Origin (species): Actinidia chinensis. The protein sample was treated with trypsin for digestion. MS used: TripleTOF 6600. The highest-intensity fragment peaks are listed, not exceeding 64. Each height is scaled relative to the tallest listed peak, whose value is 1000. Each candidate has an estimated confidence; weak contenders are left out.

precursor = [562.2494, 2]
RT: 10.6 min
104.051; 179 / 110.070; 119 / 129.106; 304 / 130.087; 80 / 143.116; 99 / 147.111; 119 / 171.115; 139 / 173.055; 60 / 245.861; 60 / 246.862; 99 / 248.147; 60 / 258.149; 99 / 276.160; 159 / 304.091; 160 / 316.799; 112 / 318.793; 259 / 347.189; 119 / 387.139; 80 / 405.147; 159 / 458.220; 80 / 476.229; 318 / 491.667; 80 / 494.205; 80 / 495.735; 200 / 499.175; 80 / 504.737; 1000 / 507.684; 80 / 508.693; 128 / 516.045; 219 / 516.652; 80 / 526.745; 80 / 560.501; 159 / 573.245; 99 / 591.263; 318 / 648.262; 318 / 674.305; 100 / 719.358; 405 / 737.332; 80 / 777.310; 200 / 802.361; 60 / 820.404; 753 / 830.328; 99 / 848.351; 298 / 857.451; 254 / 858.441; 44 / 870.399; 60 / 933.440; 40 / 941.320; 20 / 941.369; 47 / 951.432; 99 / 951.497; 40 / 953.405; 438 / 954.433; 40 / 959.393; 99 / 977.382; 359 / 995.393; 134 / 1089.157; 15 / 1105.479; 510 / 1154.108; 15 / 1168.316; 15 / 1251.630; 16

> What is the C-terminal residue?
Lysine (K)

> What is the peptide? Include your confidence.
1. DGMTKDEAEK (0.99)

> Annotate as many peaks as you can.
y1	147.111
y2	276.160
y3	347.189
y4	476.229
y5	591.263
y6	719.358
y7	820.404
y8	951.432
y9 2+	504.737
b2	173.055
b3	304.091
b4	405.147
b6	648.262
b7	777.310
b8	848.351
b9	977.382
y1-NH3	130.087
y2-H2O	258.149
y4-H2O	458.220
y5-H2O	573.245
y8-H2O	933.440
y9-H2O 2+	495.735
b4-H2O	387.139
b8-H2O	830.328
b9-H2O	959.393
immonium M	104.051

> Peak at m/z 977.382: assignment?
The peak at m/z 977.382 is assigned to b9, which represents the first 9 residues (DGMTKDEAE), charge 1+.